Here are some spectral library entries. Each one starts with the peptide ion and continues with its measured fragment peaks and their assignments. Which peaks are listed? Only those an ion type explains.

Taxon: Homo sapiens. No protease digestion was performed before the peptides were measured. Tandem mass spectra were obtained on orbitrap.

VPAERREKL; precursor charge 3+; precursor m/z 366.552
86.097	2	Imm-L/I
701.443	4	y5
739.386	1	internal PAERRE
830.485	1	y6
901.522	11	y7
981.549	10	y8-NH3
998.575	100	y8
Probability correct: 0.99

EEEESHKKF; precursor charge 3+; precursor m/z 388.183
84.045	100	Imm-E-H2O
84.082	41	Imm-K-NH3
102.056	28	a1
110.072	39	Imm-H
120.081	54	Imm-F
166.087	22	y1
231.099	9	a2
241.082	31	b2-H2O
259.093	4	b2
280.173	4	y4 2+
294.182	8	y2
323.688	11	y5 2+
422.277	6	y3
646.368	4	y5
757.403	41	y6-H2O
886.445	73	y7-H2O
904.456	19	y7
1015.487	23	y8-H2O
Probability correct: 0.99